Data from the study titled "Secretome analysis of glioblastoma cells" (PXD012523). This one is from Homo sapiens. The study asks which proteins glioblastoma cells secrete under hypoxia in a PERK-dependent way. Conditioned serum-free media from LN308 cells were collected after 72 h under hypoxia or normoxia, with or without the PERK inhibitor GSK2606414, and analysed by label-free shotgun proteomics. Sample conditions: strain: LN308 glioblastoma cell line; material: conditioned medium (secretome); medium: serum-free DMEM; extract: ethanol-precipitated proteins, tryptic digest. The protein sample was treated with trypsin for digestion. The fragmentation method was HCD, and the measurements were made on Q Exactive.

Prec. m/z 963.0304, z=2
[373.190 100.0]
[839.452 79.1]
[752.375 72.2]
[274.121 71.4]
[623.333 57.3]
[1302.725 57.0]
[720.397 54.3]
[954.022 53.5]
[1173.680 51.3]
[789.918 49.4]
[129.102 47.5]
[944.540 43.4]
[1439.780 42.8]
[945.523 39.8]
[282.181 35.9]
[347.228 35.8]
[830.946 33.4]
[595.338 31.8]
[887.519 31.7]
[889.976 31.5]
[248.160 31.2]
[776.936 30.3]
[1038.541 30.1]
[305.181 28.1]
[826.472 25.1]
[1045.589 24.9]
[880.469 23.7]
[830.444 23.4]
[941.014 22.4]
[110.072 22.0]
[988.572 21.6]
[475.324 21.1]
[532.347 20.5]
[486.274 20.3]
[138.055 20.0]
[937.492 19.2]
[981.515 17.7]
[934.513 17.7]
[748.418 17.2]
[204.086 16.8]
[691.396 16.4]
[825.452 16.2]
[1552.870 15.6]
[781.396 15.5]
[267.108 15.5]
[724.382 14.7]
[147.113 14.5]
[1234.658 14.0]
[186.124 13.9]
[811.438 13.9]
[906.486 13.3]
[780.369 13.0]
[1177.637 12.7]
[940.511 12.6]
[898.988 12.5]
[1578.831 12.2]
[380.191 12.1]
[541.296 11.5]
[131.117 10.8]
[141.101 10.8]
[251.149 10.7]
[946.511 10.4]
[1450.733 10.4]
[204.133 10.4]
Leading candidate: LC(cam)VLHEKTPVSE(cam)KVTK (0.40) or LC(cam)VLHEK(cam)TPVSEKVTK (0.20) or LC(cam)VLHEKTPVSEK(cam)VTK (0.05)
Measured neutral mass: 1924.046 Da
Fragment ions under the best match:
[373.190 100.0] "b3"
[839.452 79.1] "b14(2+)"
[752.375 72.2] "b6"
[274.121 71.4] "b2"
[623.333 57.3] "b5"
[1302.725 57.0] "y11"
[720.397 54.3] "y12(2+)"
[954.022 53.5] "parent-18(2+)"
[1173.680 51.3] "y10"
[789.918 49.4] "b13(2+)"
[129.102 47.5] "y1-18"
[944.540 43.4] "y8"
[1439.780 42.8] "y12"
[945.523 39.8] "unassigned"
[282.181 35.9] "unassigned"
[347.228 35.8] "y3"
[830.946 33.4] "b14-17(2+)"
[595.338 31.8] "a5"
[887.519 31.7] "unassigned"
[889.976 31.5] "b15(2+)"
[248.160 31.2] "y2"
[776.936 30.3] "y13(2+)"
[1038.541 30.1] "unassigned"
[305.181 28.1] "unassigned"
[826.472 25.1] "y14(2+)"
[1045.589 24.9] "y9"
[880.469 23.7] "b7"
[830.444 23.4] "b14-18(2+)"
[941.014 22.4] "unassigned"
[110.072 22.0] "immonium H"
[988.572 21.6] "unassigned"
[475.324 21.1] "y4"
[532.347 20.5] "unassigned"
[486.274 20.3] "b4"
[138.055 20.0] "unassigned"
[937.492 19.2] "unassigned"
[981.515 17.7] "b8"
[934.513 17.7] "unassigned"
[748.418 17.2] "y6"
[204.086 16.8] "unassigned"
[691.396 16.4] "unassigned"
[825.452 16.2] "unassigned"
[1552.870 15.6] "y13"
[781.396 15.5] "unassigned"
[267.108 15.5] "internal HE"
[724.382 14.7] "a6"
[147.113 14.5] "y1"
[1234.658 14.0] "unassigned"
[186.124 13.9] "unassigned"
[811.438 13.9] "unassigned"
[906.486 13.3] "y15(2+)"
[780.369 13.0] "unassigned"
[1177.637 12.7] "b10"
[940.511 12.6] "unassigned"
[898.988 12.5] "unassigned"
[1578.831 12.2] "b13"
[380.191 12.1] "internal LHE"
[541.296 11.5] "unassigned"
[131.117 10.8] "unassigned"
[141.101 10.8] "unassigned"
[251.149 10.7] "internal LH"
[946.511 10.4] "unassigned"
[1450.733 10.4] "b12"
[204.133 10.4] "unassigned"